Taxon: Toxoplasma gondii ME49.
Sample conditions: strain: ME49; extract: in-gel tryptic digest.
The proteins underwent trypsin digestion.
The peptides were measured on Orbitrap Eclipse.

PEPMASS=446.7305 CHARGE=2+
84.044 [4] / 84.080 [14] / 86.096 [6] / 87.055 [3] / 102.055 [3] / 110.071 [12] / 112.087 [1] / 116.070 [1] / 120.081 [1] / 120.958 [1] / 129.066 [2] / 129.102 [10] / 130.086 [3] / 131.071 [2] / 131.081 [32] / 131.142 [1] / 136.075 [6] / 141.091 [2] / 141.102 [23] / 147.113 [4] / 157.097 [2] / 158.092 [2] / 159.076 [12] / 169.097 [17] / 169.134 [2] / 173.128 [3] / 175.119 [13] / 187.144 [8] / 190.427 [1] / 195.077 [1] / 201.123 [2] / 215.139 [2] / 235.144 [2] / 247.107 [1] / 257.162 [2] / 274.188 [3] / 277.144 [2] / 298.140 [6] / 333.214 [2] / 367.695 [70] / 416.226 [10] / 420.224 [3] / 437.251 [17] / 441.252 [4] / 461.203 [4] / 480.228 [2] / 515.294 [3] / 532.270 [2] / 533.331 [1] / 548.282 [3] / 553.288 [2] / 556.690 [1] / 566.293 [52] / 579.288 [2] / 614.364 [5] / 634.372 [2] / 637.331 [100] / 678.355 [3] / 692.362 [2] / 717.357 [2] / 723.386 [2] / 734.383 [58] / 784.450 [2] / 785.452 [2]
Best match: SAPAEYVR
Confidence in the match: 99%
Chemical formula: C39H61N11O13; Theoretical neutral mass: 891.4450 Da; Matched intensity: 76%; Bonds covered: 6 of 7; Source protein: Protein kinase domain-containing protein (TGME49_321650, S8F8L2); Position in protein: 1314-1321; Protein's organism: Toxoplasma gondii; Neutral mass: 891.446 Da; Stretches of unproven order: S1-A2
Peak labels: 84.044 Imm-E-H2O, 102.055 Imm-E, 112.087 Imm-R-NH3, 131.081 a2, 136.075 Imm-Y, 141.102 int(AP-CO), 158.092 y1-NH3, 159.076 b2, 169.097 int(AP), 175.119 y1, 257.162 y2-NH3, 274.188 y2, 298.140 int(PAE), 367.695 y6^2, 420.224 y3-NH3, 437.251 y3, 461.203 int(PAEY), 548.282 y4-H2O, 566.293 y4, 637.331 y5, 717.357 y6-NH3, 734.383 y6